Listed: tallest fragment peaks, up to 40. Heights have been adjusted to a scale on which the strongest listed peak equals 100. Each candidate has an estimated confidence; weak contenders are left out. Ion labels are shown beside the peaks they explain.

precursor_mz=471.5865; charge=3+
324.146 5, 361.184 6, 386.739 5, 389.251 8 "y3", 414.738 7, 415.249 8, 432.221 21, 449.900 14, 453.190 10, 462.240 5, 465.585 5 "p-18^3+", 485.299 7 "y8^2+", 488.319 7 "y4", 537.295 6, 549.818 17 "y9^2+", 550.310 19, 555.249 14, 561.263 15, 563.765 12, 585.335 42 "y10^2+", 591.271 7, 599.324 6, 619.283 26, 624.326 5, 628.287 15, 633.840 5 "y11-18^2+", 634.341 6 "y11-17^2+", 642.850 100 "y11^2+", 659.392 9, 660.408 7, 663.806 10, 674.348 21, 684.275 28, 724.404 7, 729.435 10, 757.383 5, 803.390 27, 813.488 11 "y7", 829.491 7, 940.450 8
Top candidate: GADAERPEVVTLR [0.99]
Monoisotopic mass: 1411.7419 Da
Mass error: -3.0 ppm
Cleavages seen: 7 of 12
Protein's organism: Myxococcus xanthus
Observed mass: 1411.738 Da
Residues whose order the peaks leave open: G1-A2, P7-V9, T11-R13
Further peaks fit a co-eluting peptide: SAEWHELEAEGR, 3+, precursor 471.88. Ions: y3 = 361.184, y4 = 432.221, y5 = 561.263, y6 = 674.348, y7 = 803.390, y8 = 940.450

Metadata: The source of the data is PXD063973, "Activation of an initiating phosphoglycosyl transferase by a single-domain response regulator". Taxon: Myxococcus xanthus DK 1622. Sample conditions: strain: DK1622 background; material: cells. Proteolysis was carried out with trypsin. Run on Orbitrap Exploris 480, fragmented with HCD.